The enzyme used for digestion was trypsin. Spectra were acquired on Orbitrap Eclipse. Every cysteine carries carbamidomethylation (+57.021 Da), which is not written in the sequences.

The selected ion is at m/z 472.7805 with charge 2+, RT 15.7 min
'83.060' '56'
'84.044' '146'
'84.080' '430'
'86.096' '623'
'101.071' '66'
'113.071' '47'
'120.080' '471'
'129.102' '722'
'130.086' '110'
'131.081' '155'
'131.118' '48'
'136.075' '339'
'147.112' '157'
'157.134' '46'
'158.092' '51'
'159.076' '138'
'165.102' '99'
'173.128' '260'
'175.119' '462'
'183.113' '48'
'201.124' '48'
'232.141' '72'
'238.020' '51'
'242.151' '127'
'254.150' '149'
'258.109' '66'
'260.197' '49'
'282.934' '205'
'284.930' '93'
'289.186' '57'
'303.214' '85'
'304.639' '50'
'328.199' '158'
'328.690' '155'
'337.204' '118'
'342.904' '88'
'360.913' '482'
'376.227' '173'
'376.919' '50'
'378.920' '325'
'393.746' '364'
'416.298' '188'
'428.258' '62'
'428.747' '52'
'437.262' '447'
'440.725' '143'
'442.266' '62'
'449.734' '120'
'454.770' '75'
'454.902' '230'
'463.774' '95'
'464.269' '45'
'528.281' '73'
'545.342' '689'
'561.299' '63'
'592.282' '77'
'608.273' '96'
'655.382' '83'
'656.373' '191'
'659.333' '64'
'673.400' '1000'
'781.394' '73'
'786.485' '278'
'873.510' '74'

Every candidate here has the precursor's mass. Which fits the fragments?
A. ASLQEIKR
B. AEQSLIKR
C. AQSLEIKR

Option A, ASLQEIKR. Compare the matched b and y ions: 11 for A, 5 for B and 6 for C.

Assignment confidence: near certain
Ions assigned: 175.12 y1, 303.21 y2, 416.30 y3, 545.34 y4, 673.40 y5, 337.20 y5 2+, 786.49 y6, 393.75 y6 2+, 873.51 y7, 437.26 y7 2+, 159.08 b2, 158.09 y1-NH3, 656.37 y5-NH3, 328.20 y5-H2O 2+, 328.69 y5-NH3 2+, 428.26 y7-H2O 2+, 428.75 y7-NH3 2+, 254.15 b3-H2O, 131.08 a2, 463.77 p-H2O 2+, 464.27 p-NH3 2+, 173.13 SL-CO internal, 183.11 SL-H2O internal, 201.12 SL internal, 242.15 LQ internal, 258.11 QE internal, 84.04 E-H2O immonium, 84.08 K-NH3 immonium, 86.10 L/I immonium, 101.07 Q immonium